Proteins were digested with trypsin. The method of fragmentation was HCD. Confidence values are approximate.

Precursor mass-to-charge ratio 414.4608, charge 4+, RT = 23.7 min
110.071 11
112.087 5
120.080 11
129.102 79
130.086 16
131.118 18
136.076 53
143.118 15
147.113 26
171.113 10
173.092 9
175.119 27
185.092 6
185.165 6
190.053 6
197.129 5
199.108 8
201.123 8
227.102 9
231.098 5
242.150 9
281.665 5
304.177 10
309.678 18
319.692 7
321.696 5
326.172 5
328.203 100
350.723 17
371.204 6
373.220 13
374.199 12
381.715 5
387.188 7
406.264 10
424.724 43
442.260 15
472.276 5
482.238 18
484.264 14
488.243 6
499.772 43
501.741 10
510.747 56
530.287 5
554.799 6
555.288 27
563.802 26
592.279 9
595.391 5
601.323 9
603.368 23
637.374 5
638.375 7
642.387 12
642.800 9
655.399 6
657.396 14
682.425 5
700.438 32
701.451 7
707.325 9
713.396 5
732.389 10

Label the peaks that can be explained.
m/z 175.119: y1 +R
m/z 309.678: y5(2+)
m/z 374.199: y6(2+) +E
m/z 424.724: y7(2+) +T
m/z 482.238: y8(2+) +D
m/z 510.747: y9(2+) +G
m/z 592.279: y10(2+) +Y
m/z 642.800: y11(2+) +T
m/z 707.325: y12(2+) +E
m/z 472.276: b4
m/z 530.287: y4-NH3
m/z 601.323: y5-NH3
m/z 501.741: y9-H2O(2+)
m/z 112.087: imm(R-NH3)
m/z 136.076: imm(Y)

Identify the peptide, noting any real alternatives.
IKETYGDTEAICRR
Confidence in the match: 99%